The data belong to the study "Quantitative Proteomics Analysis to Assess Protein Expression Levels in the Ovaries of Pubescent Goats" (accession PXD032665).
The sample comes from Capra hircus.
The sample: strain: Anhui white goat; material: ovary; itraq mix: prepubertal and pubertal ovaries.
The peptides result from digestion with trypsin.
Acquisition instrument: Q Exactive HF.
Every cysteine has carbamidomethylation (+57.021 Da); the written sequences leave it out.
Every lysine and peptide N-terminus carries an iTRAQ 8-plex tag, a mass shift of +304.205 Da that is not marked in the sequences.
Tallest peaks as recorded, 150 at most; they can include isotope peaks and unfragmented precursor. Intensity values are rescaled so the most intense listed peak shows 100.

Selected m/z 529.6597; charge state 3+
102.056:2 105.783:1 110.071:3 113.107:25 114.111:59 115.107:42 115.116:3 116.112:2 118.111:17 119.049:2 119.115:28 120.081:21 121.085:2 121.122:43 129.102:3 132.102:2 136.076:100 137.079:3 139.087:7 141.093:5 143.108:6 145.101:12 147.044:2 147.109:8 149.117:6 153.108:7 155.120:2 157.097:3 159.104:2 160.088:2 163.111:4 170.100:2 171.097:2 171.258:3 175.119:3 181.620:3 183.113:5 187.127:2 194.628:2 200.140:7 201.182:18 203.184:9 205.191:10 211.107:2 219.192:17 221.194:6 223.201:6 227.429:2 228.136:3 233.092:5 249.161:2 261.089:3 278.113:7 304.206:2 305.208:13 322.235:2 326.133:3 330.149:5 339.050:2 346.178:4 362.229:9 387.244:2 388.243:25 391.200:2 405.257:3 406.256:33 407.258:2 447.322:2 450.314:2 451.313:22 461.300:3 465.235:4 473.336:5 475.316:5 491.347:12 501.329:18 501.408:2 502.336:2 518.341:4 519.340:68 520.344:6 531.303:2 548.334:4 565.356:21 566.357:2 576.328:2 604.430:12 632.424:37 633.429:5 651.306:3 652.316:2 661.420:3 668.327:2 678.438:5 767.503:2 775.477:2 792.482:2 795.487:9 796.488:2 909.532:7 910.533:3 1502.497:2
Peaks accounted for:
451.31 y1
565.36 y2
678.44 y3
792.48 y4
406.26 b1
519.34 b2
632.42 b3
795.49 b4
909.53 b5
548.33 y2-NH3
661.42 y3-NH3
501.33 b2-H2O
491.35 a2
604.43 a3
278.11 int. YN
136.08 imm. Y
305.21 cleaved tag
113.11 reporter
114.11 reporter
115.11 reporter
115.12 reporter
116.11 reporter
118.11 reporter
119.12 reporter
121.12 reporter
137.08 imm. Y iso1
407.26 b1 iso1
502.34 b2-H2O iso1
520.34 b2 iso1
566.36 y2 iso1
633.43 b3 iso1
796.49 b4 iso1
910.53 b5 iso1
Proposed peptide: TLIYNLNK
Confidence: 99%
Other possibilities: none found
Chemical formula: C59[13C]14H123N17[15N]2O19 | Monoisotopic mass: 1585.9653 Da | Mass error: -5.1 ppm | Intensity explained: 66% | Bonds covered: 7 of 7 | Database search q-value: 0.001 | Precursor neutral mass: 1585.957 Da